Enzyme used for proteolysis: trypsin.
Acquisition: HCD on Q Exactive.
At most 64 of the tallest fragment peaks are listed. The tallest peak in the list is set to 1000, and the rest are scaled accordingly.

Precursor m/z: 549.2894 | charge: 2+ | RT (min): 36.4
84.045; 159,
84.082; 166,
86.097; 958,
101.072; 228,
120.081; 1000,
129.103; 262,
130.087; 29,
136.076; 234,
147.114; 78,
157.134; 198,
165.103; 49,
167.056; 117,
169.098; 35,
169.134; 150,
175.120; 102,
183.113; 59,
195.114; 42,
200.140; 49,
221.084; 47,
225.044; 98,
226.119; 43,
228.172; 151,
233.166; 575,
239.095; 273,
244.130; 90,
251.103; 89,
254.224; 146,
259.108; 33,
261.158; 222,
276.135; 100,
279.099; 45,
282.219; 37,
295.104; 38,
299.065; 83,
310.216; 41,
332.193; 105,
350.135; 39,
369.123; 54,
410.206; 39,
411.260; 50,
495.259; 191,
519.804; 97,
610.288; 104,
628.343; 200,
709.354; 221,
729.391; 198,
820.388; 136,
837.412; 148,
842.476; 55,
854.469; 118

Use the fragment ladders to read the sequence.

The neutral mass of the precursor (m/z 549.2894, 2+) is 1096.564 Da.

The y series is read from the C-terminus and starts from water plus a proton (19.018):
y1 147.114: +128.096 = K
y3 332.193: +185.079 = possibly A + N, or G + Q
y4 495.259: +163.066 = Y
y5 610.288: +115.029 = D
y6 709.354: +99.066 = V
Subtracting the last y ion from MH+: 388.22 = residues left unassigned

b series read N-terminus first; origin at a proton (1.007):
b2 261.158: +260.151 = possibly F + L/I
b? 837.412: +576.254 = residues left unassigned
Step from the last b ion to MH+ less water: 242.15 = possibly K + N

From b 261.158, y 709.354 and the neutral mass: 128.07 = Q
From b 837.412, y 332.193 and the neutral mass: 71.03 = A
From b 837.412, y 147.114 and the neutral mass: 114.05 = N

Putting the steps together: (260.151 Da)QVDYANK. This is not a full sequence.

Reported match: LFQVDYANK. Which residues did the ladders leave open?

260.151: LF, 260.152 by calculation
Calculated mass 1096.555 Da; observed 1096.564 Da.

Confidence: 99%
Fragment assignments: 84.045 (immonium Q-NH3), 84.082 (immonium K-NH3), 86.097 (immonium L/I), 101.072 (immonium Q), 120.081 (immonium F), 129.103 (y1-H2O), 130.087 (y1-NH3), 136.076 (immonium Y), 147.114 (y1), 233.166 (a2), 244.130 (y2-NH3), 251.103 (int DY-CO), 261.158 (b2), 276.135 (int FQ), 279.099 (int DY), 332.193 (y3), 350.135 (int DYA), 410.206 (y7-H2O²⁺), 495.259 (y4), 610.288 (y5), 709.354 (y6), 820.388 (b7-NH3), 837.412 (b7)